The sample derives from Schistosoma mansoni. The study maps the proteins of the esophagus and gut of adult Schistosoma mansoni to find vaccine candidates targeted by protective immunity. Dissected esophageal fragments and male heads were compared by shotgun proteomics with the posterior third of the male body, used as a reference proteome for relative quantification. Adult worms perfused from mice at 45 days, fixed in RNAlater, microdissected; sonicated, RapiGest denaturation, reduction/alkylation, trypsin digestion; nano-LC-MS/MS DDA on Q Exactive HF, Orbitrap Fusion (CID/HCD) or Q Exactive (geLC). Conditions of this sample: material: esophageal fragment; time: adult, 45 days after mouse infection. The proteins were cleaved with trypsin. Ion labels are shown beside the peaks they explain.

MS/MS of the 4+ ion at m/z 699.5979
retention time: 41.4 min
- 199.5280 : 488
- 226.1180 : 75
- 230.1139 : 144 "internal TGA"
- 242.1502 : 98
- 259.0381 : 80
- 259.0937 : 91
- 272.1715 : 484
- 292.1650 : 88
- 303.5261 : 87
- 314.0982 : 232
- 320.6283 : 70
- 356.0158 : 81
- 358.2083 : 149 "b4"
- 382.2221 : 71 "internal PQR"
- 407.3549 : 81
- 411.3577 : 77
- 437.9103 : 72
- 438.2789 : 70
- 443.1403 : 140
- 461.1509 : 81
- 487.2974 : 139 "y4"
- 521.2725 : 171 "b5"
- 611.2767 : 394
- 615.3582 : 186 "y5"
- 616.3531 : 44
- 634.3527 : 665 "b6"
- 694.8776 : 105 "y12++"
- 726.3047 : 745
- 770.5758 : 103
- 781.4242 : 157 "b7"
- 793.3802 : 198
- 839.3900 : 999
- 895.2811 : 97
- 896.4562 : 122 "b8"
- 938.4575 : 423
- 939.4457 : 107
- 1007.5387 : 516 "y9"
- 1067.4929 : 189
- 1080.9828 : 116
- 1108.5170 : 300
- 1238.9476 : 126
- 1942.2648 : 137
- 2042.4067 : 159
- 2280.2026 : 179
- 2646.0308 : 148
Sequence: KTGAYLFDC(cam)SYTPQRPGTHQVNVR
Chance of being right: 0.90
Molecular formula: C122H187N37O37S
Calculated mass: 2794.3609 Da
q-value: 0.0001
Order not shown by the fragments: K1-A4, C9-T12, P13-R15, P16-H19, V21-R24